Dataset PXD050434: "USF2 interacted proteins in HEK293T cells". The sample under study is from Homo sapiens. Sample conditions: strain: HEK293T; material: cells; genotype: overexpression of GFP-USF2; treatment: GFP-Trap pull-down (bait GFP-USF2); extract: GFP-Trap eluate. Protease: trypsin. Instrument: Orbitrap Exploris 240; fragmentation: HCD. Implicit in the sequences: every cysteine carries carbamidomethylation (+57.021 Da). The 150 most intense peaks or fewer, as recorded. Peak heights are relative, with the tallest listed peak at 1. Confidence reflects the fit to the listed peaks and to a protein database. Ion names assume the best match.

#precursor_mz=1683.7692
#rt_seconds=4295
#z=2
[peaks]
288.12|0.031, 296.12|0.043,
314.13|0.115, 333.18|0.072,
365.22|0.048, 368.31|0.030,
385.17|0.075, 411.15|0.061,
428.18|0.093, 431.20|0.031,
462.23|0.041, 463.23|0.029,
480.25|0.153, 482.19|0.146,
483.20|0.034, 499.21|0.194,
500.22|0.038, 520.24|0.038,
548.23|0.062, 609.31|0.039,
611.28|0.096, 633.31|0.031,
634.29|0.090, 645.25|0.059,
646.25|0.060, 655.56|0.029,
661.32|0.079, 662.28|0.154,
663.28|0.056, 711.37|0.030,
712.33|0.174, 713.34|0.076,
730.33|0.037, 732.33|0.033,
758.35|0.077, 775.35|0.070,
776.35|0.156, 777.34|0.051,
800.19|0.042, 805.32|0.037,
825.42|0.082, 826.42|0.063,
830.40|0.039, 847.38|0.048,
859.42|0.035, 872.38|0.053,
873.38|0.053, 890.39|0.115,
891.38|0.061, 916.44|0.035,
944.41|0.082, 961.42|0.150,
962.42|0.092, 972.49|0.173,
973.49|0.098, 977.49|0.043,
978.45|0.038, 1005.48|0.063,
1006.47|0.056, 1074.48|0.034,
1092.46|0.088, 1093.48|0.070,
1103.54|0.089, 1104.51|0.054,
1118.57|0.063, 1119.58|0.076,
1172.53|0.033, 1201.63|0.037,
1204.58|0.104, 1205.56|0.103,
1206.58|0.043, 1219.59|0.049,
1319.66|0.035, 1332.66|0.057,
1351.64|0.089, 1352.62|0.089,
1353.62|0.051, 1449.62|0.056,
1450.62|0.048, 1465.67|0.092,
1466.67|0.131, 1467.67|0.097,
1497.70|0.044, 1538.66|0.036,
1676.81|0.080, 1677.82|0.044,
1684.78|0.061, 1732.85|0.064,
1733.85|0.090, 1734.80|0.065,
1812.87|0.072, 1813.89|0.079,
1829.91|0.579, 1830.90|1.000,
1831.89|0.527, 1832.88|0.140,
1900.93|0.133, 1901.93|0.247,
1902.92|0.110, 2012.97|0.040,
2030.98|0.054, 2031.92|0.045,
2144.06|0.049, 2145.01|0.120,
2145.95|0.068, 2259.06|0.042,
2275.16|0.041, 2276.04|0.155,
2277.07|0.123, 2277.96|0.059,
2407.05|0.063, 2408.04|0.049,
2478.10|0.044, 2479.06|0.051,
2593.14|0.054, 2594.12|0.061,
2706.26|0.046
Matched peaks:
y16 M+1 1830.90
y16 1829.91
y17 M+1 1901.93
b5 499.21
y6 712.33
y8 972.49
b6 662.28
y4 480.25
b9 961.42
b5-NH3 482.19
y17 1900.93
y12 M+1 1466.67
internal PTD 314.13
b8 890.39
y17 M+2 1902.92
y10 1204.58
y8 M+1 973.49
y12 M+2 1467.67
y5 611.28
b4 428.18
y12 1465.67
b9 M+1 962.42
a6 634.29
y15 M+1 1733.85
y9 1103.54
y11 1351.64
b10 1092.46
y7 825.42
b9-NH3 944.41
internal PTDAYL 661.32
b7-NH3 758.35
y6 M+1 713.34
internal PTDA 385.17
y16-NH3 1812.87
y3 333.18
b7 775.35
b20-NH3 2145.95
y15 1732.85
y7 M+1 826.42
b4-NH3 411.15
b6-NH3 645.25
b6 M+1 663.28
y18-H2O++ 1006.47
b8-H2O M+1 873.38
b8-H2O 872.38
y19 2144.06
internal PGPI 365.22
b3-NH3 296.12
y4-H2O 462.23
y18-NH3 2012.97
b5 M+1 500.22
b10-H2O 1074.48
b5-NH3 M+1 483.20
internal TDA 288.12
internal LDAM 431.20
y4-NH3 463.23
Candidate sequences:
1. NPTDAYLDAMMNEAPGPINFTMFLTMFGEK (high, 99%)
Mods: none
Elemental formula: C150H224N34O46S4
Calculated mass: 3365.5117 Da
Mass error: +3.6 ppm
Backbone bonds with an ion: 21 of 29
Taxon: Homo sapiens
Residues the ladder does not order: N1-D4, N12-E13, G16-I18, G28-K30